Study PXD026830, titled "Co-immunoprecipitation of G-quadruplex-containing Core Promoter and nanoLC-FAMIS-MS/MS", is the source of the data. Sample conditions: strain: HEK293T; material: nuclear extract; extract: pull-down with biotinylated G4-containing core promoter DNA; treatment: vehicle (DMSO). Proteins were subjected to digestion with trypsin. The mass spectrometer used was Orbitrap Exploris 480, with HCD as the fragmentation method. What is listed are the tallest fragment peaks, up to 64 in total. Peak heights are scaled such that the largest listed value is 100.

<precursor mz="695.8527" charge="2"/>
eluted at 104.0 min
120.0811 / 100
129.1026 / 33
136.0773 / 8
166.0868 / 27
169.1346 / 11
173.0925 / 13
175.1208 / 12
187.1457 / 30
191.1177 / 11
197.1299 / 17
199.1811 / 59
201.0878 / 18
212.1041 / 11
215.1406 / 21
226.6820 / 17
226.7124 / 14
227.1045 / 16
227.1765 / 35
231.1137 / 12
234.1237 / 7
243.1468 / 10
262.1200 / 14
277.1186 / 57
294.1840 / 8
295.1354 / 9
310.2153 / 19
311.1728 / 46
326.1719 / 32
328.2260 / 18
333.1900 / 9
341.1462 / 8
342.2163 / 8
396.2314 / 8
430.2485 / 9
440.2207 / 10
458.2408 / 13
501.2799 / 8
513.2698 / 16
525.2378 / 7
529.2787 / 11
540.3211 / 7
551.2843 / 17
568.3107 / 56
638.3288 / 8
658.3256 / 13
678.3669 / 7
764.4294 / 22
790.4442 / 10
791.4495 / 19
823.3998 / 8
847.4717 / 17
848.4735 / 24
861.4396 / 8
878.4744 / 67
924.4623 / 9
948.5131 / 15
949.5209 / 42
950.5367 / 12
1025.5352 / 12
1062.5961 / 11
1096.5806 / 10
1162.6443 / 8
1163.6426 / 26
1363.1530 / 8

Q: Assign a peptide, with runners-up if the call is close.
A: KNPEVPVNFAEF
Estimated probability: 99%

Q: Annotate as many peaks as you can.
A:
120.0811 immonium F
166.0868 y1+
243.1468 b2+
277.1186 y2-H2O+
311.1728 PVN internal
326.1719 PEV internal
333.1900 b6++
341.1462 NPE internal
458.2408 PVNF internal
513.2698 b9++
529.2787 PVNFA internal
551.2843 b5-NH3+
568.3107 b5+
764.4294 b7+
823.3998 y7+
861.4396 b8-NH3+
878.4744 b8+
1025.5352 b9+
1096.5806 b10+

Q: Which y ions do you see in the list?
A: y1 and y7.

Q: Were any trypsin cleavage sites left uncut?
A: Uncut after K1; total 1.

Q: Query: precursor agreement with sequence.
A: Since the calculated m/z is 695.8537, the error works out to -1.5 ppm.